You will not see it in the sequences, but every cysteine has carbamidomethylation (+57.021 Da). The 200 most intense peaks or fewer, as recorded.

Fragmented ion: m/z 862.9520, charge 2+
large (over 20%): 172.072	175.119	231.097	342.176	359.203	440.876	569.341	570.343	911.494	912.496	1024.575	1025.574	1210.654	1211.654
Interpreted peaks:
  175.119 y(1) +R
  359.203 y(3) +PS
  569.341 y(5) +PL
  911.494 y(8) +NVE
  1024.575 y(9) +L
  1210.654 y(10) +W
  231.097 b(2) +TE
  342.176 y(3)-NH3
  172.072 NG internal
  570.343 y(5) isotope
  912.496 y(8) isotope
  1025.574 y(9) isotope
  1211.654 y(10) isotope
Candidate sequences:
#1 TENGLWLNVEPLPSR (very high, 99%)
PTMs: none; Chemical formula: C77H121N21O24; Calculated mass: 1723.8893 Da; Backbone bonds with an ion: 7 of 14; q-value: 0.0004; Protein's organism: Rattus norvegicus; Observed mass: 1723.889 Da

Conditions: The biological source of the sample is Rattus norvegicus. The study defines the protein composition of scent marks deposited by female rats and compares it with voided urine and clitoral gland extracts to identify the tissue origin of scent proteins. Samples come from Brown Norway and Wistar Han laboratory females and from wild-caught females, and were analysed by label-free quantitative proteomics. Sample conditions: method: nanoLC-MS/MS, data-dependent acquisition, label-free. Protease for the digest: trypsin.